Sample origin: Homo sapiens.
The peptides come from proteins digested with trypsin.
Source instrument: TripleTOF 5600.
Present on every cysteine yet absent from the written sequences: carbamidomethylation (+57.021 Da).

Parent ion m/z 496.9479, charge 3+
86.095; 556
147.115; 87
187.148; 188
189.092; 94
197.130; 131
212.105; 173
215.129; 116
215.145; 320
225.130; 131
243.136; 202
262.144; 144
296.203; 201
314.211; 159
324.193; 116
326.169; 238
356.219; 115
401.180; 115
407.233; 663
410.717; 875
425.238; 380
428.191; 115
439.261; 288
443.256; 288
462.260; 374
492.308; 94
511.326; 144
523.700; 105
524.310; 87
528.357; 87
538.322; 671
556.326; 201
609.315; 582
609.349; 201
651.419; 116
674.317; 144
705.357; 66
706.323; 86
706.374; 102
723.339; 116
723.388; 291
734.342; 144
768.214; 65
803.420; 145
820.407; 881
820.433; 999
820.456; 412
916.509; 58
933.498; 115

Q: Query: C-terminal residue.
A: It is lysine (K).

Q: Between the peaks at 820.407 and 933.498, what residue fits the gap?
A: The gap amounts to 113.091; the matching residue is leucine or isoleucine (L/I) at residue mass 113.084.

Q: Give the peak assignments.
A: 147.12 (y1 +K); 262.14 (y2 +D); 462.26 (y4 +SL); 609.32 (y5 +F); 820.41 (y7 +PN); 410.72 (y7²⁺); 933.50 (y8 +I); 243.14 (b2 +EL); 443.26 (b4 +VT); 556.33 (b5 +I); 705.36 (y6-H2O); 324.19 (b3-H2O); 425.24 (b4-H2O); 538.32 (b5-H2O); 651.42 (b6-H2O); 314.21 (a3); 212.11 (internal PN); 674.32 (internal PNFSLD); 86.10 (imm L/I)

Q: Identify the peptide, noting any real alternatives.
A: ELVTIIPNFSLDK
P(correct): 99%

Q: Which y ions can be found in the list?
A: y1, y2, y4, y5, y7 and y8.